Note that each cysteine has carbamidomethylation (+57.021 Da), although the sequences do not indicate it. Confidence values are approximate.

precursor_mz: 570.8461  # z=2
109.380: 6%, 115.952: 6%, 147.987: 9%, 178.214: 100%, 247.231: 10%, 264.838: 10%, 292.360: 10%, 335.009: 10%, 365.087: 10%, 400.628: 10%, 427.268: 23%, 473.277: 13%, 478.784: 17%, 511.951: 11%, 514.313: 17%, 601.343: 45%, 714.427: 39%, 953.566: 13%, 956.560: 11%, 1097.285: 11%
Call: LAK(gg)LQAQVR, 0.99
Modified residues: a diglycine remnant of ubiquitin on K3
Calculated mass: 1139.6775 Da
Error: +0.1 ppm
Bond coverage: 5 of 8
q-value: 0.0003
Precursor neutral mass: 1139.678 Da
Fragment ions:
  601.343 y5
  714.427 y6
  427.268 b3
  478.784 y7^2
  514.313 y8^2
  473.277 y4
  956.560 y7

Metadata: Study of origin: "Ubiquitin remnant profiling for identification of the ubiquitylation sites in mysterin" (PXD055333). The specimen is from Homo sapiens. Conditions of this sample: strain: HEK293T; material: cells; genotype: mysterin RING finger and RZ finger mutant (H4014N/H4509A) overexpression; extract: K-ε-GG ubiquitin remnant peptide enrichment. Proteolysis was carried out with trypsin. Which instrument and fragmentation? Orbitrap Fusion Lumos and HCD.